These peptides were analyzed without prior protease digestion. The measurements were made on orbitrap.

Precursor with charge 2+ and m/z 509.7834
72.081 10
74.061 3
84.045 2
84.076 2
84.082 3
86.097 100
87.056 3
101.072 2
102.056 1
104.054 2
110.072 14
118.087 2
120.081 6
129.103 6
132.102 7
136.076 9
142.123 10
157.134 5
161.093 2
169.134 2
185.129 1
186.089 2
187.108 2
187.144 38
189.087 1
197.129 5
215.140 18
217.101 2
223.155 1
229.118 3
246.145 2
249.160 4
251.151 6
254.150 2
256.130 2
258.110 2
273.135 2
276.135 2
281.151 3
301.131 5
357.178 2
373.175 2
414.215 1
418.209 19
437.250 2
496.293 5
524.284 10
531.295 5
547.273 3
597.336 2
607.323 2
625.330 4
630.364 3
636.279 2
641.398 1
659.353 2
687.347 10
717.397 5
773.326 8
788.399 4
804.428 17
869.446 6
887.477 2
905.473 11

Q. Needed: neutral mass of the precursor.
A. It is 1017.552 Da, since (m/z − 1.00728) × 2 gives that value.

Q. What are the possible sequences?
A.
1. ITSSVLHYV, probability 99%

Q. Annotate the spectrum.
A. 86.097 [imm L/I]; 187.144 [a2]; 418.209 [y3]; 215.140 [b2]; 804.428 [y7]; 110.072 [imm H]; 905.473 [y8]; 72.081 [imm V]; 136.076 [imm Y]; 251.151 [int(LH)]; 197.129 [b2-H2O]; 531.295 [y4]; 301.131 [int(HY)]; 717.397 [y6]; 74.061 [imm T]; 281.151 [y2]; 630.364 [y5]; 118.087 [y1]; 273.135 [int(HY-CO)]; 437.250 [int(SVLH)]; 161.093 [int(TS-CO)]; 187.108 [int(SV)]; 414.215 [int(LHY)]; 189.087 [int(TS)]; 223.155 [int(LH-CO)]

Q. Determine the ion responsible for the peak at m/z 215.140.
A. The identity of the m/z 215.140 peak is b2: the first 2 residues (IT), charge 1+.

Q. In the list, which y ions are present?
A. y1, y2, y3, y4, y5, y6, y7 and y8.